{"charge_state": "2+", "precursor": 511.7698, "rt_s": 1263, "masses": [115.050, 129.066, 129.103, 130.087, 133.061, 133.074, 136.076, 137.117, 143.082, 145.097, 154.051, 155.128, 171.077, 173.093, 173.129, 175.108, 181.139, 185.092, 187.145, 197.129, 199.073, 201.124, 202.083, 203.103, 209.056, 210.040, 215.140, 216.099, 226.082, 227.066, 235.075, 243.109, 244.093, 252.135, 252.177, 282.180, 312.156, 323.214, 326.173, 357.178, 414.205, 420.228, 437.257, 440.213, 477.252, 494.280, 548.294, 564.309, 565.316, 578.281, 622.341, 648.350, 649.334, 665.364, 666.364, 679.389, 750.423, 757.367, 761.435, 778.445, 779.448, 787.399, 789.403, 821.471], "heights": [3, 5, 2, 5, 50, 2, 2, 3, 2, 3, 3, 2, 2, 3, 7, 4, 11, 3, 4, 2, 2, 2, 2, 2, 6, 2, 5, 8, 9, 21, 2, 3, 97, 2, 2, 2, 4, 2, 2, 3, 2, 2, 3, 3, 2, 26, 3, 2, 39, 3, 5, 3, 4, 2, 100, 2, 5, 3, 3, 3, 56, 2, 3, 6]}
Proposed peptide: DQITAGNAAR[Label:13C(6)] (secure, 99%)
Modified residues: a heavy SILAC label on R10 | Monoisotopic mass: 1021.5248 Da | Error: +0.2 ppm | Share of listed intensity explained: 73% | Backbone bonds with an ion: 8 of 9 | Protein: Bifunctional phosphoribosylaminoimidazole carboxylase/phosphoribosylaminoimidazole succinocarboxamide synthetase (PAICS, P22234) | Protein positions: 37-46 | Taxon: Homo sapiens | Neutral mass: 1021.525 Da | Stretches of unproven order: D1-Q2
Fragment ions:
129.066 int AG
143.082 int AA
145.097 int TA-CO
173.093 int TA
181.139 y1
187.145 int IT-CO
197.129 int IT-H2O
215.140 int IT
216.099 a2
226.082 b2-H2O
227.066 b2-NH3
243.109 int AGN
244.093 b2
252.177 y2
323.214 y3
357.178 b3
420.228 y4-NH3
437.257 y4
440.213 b4-H2O
477.252 y5-NH3
494.280 y5
548.294 y6-NH3
565.316 y6
648.350 y7-H2O
649.334 y7-NH3
666.364 y7
761.435 y8-H2O
779.448 y8

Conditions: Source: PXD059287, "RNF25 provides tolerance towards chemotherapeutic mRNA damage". Organism of origin: Homo sapiens. Experimental condition: strain: HAP1; material: cells; dose: 5 µM; time: 4 hours; extract: diGly (ubiquitin remnant) peptide enrichment. Enzyme: trypsin. How were the spectra acquired? On Q Exactive Plus, using HCD.